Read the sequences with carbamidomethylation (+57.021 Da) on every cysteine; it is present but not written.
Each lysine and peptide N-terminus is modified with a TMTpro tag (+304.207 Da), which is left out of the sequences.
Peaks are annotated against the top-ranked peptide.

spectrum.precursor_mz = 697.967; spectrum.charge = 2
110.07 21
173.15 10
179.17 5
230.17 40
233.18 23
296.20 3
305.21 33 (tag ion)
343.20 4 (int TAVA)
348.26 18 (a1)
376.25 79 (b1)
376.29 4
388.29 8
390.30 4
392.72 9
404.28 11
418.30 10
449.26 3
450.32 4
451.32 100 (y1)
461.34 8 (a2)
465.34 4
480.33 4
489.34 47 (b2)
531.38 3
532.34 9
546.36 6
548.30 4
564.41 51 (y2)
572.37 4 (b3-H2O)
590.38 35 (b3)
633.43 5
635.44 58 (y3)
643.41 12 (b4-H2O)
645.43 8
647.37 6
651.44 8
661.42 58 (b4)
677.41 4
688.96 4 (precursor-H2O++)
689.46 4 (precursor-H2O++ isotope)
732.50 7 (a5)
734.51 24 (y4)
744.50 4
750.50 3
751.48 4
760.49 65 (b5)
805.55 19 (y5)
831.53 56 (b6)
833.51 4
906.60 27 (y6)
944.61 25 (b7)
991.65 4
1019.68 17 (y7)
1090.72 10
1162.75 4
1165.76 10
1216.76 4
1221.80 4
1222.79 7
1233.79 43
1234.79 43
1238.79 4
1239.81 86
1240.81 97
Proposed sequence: AITAVALK
Conf.: high
Not ruled out: ALTAVALK, very low
Modifications: only the fixed ones; Chemical formula: C52[13C]14H117N11[15N]4O16; Calculated mass: 1393.9154 Da; Matched intensity: 58%; Order not shown by the fragments: none

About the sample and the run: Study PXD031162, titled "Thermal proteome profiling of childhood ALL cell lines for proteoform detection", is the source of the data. The sample was prepared from Homo sapiens. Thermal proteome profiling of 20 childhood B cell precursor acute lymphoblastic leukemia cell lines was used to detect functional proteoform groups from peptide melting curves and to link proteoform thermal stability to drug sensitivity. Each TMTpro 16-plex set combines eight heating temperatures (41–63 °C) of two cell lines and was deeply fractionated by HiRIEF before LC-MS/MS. Enzyme used for proteolysis: trypsin. Spectra from Q Exactive HF, fragmentation method HCD.